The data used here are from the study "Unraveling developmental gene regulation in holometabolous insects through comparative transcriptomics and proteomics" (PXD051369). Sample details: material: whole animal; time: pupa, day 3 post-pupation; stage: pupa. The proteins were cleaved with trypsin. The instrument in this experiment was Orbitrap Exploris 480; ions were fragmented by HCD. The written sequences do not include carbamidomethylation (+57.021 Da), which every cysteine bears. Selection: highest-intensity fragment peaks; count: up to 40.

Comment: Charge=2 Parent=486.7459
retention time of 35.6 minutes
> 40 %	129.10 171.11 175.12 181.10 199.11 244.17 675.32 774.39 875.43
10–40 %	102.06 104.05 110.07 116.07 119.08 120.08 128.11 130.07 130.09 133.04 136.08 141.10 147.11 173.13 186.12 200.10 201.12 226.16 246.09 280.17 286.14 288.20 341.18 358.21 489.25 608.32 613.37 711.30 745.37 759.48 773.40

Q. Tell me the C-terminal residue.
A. That is lysine (K).

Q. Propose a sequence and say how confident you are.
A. PTVGEMNPK (prob. 99%)

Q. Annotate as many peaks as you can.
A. immonium E 102.06, immonium M 104.05, y1-H2O+ 129.10, y1-NH3+ 130.09, y1+ 147.11, a2+ 171.11, int. TV-CO 173.13, b2-H2O+ 181.10, b2+ 199.11, int. TV 201.12, y2-H2O+ 226.16, y2+ 244.17, int. MN 246.09, b3-H2O+ 280.17, y3-NH3+ 341.18, y3+ 358.21, y4+ 489.25, y6+ 675.32, y7+ 774.39, y8+ 875.43